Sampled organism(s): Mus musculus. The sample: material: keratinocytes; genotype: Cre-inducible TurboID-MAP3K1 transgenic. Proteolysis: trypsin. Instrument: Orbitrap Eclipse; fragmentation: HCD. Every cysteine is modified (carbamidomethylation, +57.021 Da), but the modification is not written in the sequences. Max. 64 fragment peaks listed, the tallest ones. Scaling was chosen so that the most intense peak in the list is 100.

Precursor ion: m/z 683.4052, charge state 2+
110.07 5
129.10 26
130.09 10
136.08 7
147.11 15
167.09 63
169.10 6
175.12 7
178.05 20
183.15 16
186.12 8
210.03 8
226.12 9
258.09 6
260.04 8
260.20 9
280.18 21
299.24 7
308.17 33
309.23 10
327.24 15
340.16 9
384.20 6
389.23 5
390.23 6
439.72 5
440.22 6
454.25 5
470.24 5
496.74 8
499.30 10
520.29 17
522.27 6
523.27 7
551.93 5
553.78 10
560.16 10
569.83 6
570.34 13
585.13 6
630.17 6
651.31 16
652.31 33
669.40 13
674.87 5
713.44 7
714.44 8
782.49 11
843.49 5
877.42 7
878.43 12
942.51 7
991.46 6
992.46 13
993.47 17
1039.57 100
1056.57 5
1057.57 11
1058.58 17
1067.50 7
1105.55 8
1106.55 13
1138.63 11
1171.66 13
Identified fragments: 1039.57: y(10), 520.29: y(10)^2, 327.24: b(3), 669.40: y(7), 570.34: y(6), 782.49: y(8), 1138.63: y(11), 309.23: b(3)-H2O, 499.30: y(5), 175.12: y(1), 942.51: y(9), 299.24: a(3), 390.23: b(7)-NH3^2, 569.83: y(11)^2, 470.24: int(VPCL)
Possible sequences:
1. KVVPCLVAPVAGR | high, 99%
Molecular formula: C61H108N18O15S | Error: -0.3 ppm | Cleavages seen: 8 of 12 | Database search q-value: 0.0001 | Protein match: Filamin-B (Flnb, Q80X90) | Protein's organism: Mus musculus